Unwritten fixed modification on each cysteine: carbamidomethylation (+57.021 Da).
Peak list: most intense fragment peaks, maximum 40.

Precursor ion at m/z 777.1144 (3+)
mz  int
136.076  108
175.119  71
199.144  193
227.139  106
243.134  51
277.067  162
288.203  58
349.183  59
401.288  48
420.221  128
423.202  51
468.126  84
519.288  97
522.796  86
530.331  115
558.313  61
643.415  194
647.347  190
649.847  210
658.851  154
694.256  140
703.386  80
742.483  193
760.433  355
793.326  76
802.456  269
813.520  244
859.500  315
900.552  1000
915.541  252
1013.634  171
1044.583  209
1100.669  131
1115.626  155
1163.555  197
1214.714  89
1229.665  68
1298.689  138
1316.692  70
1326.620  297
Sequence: AGLHPQVVIEANSISAVLELIR
Confidence in the match: almost certain, 99%
Not ruled out: none found
Formula: C104H177N29O31; Monoisotopic mass: 2328.3165 Da; Precursor error: +2.1 ppm; Intensity explained: 65%; Bond coverage: 15 of 21; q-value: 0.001; Observed mass: 2328.321 Da; Order not shown by the fragments: A1-V7
Assigned peaks:
175.119: y1
288.203: y2
401.288: y3
530.331: y4
643.415: y5
742.483: y6
813.520: y7
900.552: y8
1013.634: y9
1100.669: y10
1214.714: y11
703.386: b7
802.456: b8
915.541: b9
1044.583: b10
522.796: b10^2
1115.626: b11
558.313: b11^2
1229.665: b12
1316.692: b13
658.851: b13^2
1298.689: b13-18
649.847: b13-18^2
199.144: VV internal
243.134: IE internal

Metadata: Protease used: trypsin. Which instrument? Orbitrap Fusion Lumos.